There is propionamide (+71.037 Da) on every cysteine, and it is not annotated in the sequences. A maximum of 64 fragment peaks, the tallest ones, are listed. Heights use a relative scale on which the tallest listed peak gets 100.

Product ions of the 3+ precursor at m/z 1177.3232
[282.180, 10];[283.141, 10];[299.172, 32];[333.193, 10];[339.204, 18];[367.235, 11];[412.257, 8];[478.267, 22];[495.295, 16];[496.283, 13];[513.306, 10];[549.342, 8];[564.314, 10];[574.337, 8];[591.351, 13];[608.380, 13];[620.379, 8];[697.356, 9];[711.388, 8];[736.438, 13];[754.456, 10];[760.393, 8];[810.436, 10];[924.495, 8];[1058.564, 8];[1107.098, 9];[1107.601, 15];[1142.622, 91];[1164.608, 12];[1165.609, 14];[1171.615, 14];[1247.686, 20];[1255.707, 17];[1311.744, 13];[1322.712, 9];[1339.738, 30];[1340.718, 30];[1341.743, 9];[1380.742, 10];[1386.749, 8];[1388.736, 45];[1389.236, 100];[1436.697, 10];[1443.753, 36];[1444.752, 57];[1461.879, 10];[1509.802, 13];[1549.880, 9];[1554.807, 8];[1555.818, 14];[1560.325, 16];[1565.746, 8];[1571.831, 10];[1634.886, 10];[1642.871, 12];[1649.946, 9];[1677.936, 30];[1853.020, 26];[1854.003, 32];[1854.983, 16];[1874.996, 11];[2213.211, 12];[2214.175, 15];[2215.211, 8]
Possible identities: no confident match

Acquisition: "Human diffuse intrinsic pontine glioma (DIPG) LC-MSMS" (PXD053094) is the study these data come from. The sample was prepared from Homo sapiens. The digestion used trypsin. Peptides were fragmented with HCD and the spectra were recorded on Q Exactive HF.